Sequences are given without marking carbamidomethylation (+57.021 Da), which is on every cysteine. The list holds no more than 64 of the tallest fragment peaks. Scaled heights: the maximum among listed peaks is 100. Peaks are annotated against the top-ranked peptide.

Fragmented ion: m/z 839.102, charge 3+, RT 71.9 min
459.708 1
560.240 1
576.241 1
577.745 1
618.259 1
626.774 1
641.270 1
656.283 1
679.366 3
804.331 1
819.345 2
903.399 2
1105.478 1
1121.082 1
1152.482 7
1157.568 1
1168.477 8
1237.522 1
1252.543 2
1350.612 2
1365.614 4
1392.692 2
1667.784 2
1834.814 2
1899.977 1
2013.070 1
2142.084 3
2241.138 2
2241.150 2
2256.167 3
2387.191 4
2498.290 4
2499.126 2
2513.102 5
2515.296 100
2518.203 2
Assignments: 679.366: y12++; 1899.977: y17; 2013.070: y18; 2256.167: y20; 2387.191: y21; 1392.692: b12; 2142.084: b19; 2241.138: b20; 1121.082: b20++; 2515.296: p
Leading candidate: KMNELGEEVKPHFEAIFAAVQK (0.90)
Formula: C114H179N29O33S
Calculated mass: 2514.2941 Da
Cleavages seen: 8 of 21
Residues whose order the peaks leave open: N3-E4, G6-K10, P11-H12, F13-A19, Q21-K22
Probably mixed in: M[Oxidation]HSINGYVYGNLPDLSMCMGNK, 3+, precursor 839.71. Ions: 656.283: b6; 819.345: b7; 1152.482: y10; 1252.543: b11

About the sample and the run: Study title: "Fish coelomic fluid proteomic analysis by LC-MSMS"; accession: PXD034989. The digestion used trypsin. The instrument in this experiment was timsTOF Pro.